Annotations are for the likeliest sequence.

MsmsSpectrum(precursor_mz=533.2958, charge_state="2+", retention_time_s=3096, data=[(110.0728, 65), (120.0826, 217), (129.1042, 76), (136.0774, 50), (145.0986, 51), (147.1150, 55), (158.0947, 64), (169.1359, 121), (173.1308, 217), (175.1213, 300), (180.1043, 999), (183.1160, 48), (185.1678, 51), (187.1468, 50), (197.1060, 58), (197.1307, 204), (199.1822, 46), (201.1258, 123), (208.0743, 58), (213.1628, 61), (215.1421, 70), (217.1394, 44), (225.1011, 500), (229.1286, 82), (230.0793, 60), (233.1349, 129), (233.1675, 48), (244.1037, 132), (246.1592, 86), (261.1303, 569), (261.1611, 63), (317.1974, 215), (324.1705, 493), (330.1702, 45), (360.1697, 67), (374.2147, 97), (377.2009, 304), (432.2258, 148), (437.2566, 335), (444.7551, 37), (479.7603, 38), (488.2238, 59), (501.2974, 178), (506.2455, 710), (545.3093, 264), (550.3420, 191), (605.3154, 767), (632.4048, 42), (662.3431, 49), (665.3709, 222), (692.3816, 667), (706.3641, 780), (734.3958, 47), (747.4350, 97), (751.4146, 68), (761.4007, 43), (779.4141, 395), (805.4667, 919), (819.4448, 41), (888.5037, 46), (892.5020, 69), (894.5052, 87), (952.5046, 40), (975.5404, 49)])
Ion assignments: y1+ at 175.1213; y2+ at 246.1592; y3+ at 317.1974; y4+ at 432.2258; y5+ at 545.3093; y6+ at 692.3816; y7+ at 805.4667; y8+ at 952.5046; b2+ at 261.1303; b3+ at 374.2147; y1-NH3+ at 158.0947; y8-CH4SO+ at 888.5037; b2-CH4SO+ at 197.1307; a2+ at 233.1349; p-CH4SO++ at 501.2974; imm F at 120.0826
Assignment: LM(ox)IFIDAAR (prob. 90%)
PTMs: oxidation on M2
Chemical formula: C48H80N12O13S
Precursor neutral mass: 1064.577 Da
Order taken from the database: none
Probable second peptide in the scan: SHVLLDNLTVEMAR [z=3] - b2+ at 225.1011; b3+ at 324.1705; y3+ at 377.2009; b4+ at 437.2566; y4+ at 506.2455; b5+ at 550.3420; y5+ at 605.3154; b6+ at 665.3709; y6+ at 706.3641; b7+ at 779.4141; y7+ at 819.4448; b8+ at 892.5020

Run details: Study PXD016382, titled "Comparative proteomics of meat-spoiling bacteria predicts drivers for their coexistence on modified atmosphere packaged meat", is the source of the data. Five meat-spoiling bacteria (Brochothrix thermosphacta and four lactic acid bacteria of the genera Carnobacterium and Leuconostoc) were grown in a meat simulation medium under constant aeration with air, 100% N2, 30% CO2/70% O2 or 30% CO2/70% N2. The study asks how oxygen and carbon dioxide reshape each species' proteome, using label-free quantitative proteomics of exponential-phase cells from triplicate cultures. Experimental condition: material: bacterial cells; medium: meat simulation medium; time: exponential growth phase. enzyme=trypsin. Precursors were fragmented using HCD; instrument: Q Exactive HF-X.